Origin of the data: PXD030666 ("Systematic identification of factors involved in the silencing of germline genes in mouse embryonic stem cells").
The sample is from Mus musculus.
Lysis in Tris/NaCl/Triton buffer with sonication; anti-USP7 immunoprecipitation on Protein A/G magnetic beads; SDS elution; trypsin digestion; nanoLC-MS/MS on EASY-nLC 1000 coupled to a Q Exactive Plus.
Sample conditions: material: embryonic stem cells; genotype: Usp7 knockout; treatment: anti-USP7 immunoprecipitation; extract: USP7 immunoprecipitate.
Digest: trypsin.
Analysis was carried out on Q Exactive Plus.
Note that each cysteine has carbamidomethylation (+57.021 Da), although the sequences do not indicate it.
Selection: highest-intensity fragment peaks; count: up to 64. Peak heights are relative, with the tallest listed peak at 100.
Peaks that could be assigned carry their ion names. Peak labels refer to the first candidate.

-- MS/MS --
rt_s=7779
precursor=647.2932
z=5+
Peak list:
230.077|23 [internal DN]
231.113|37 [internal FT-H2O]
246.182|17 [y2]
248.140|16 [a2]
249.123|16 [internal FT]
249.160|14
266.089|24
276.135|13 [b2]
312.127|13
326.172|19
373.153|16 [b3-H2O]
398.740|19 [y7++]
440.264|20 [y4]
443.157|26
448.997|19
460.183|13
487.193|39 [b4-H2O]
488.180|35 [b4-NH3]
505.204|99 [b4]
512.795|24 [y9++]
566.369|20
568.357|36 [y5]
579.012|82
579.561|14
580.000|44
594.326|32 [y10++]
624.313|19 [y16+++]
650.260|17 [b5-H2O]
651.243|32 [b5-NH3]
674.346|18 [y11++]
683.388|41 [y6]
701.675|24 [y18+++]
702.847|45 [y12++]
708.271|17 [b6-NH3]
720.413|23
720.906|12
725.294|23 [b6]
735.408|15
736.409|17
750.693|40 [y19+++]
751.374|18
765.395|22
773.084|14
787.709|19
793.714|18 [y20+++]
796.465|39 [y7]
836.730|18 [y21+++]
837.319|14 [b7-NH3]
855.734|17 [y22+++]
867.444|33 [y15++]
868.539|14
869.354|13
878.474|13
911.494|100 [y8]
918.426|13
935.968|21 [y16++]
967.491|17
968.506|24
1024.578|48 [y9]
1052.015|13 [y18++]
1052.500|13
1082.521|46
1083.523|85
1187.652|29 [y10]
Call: QFDNYGEEFTMHDTIGCYLDIDKGHVK
Conf.: 99%
Elemental formula: C142H206N36O47S2 | Error: +0.6 ppm | Matched intensity: 61% | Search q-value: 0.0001 | Protein match: ATP-dependent RNA helicase DDX1 (Ddx1, Q91VR5) | Location: 178-204 | Measured neutral mass: 3231.430 Da | Order not shown by the fragments: Q1-F2, D3-N4, T10-M11, D13-I15, G24-H25, V26-K27